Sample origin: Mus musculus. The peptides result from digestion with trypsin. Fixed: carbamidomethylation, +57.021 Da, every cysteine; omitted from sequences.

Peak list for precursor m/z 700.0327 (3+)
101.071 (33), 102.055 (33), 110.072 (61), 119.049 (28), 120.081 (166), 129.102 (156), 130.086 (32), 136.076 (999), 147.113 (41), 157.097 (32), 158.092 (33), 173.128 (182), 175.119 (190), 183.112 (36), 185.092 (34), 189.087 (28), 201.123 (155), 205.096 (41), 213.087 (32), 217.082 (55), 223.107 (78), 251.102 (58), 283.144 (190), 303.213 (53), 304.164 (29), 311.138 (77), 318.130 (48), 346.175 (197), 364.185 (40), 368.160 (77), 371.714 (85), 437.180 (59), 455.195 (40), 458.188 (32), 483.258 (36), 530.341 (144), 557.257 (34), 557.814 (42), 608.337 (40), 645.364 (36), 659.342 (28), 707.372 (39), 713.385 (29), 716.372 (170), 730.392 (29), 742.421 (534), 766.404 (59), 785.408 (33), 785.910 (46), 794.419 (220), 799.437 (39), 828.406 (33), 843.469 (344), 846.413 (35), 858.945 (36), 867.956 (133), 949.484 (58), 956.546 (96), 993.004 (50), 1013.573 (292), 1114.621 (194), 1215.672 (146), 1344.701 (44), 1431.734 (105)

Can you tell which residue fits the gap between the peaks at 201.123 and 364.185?
The gap is 163.062, which matches tyrosine (Y), residue mass 163.063.

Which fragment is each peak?
101.071 = immonium Q; 102.055 = immonium E; 120.081 = immonium F; 129.102 = GV-28 internal; 136.076 = immonium Y; 157.097 = GV internal; 158.092 = y1-17; 173.128 = a2; 175.119 = y1; 183.112 = b2-18; 185.092 = PD-28 internal; 189.087 = SE-28 internal; 201.123 = b2; 205.096 = FG internal; 213.087 = PD internal; 217.082 = SE internal; 223.107 = SY-28 internal; 251.102 = SY internal; 283.144 = YF-28 internal; 303.213 = y2; 304.164 = FGV internal; 311.138 = YF internal; 318.130 = SET internal; 346.175 = b3-18; 364.185 = b3; 368.160 = YFG internal; 371.714 = y6(2+); 455.195 = SYFG internal; 530.341 = y4; 557.814 = y10(2+); 608.337 = y11(2+); 645.364 = y5; 707.372 = y13-18(2+); 716.372 = y13(2+); 742.421 = y6; 785.408 = y15-18(2+); 785.910 = y15-17(2+); 794.419 = y15(2+); 843.469 = y7; 858.945 = y16-18(2+); 867.956 = y16(2+); 949.484 = y17(2+); 956.546 = y8; 993.004 = y18(2+); 1013.573 = y9; 1114.621 = y10; 1215.672 = y11; 1344.701 = y12; 1431.734 = y13

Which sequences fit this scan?
#1 LSYFGVSETTGLTPDQVKR 99%

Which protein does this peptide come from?
Sarcoplasmic/endoplasmic reticulum calcium ATPase 1 (Atp2a1, Q8R429), residues 13 to 31.

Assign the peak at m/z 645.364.
m/z 645.364 is due to y5, that is, the last 5 residues (DQVKR), charge 1+.

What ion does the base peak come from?
Assignment for m/z 136.076: immonium Y, i.e. the immonium ion of tyrosine.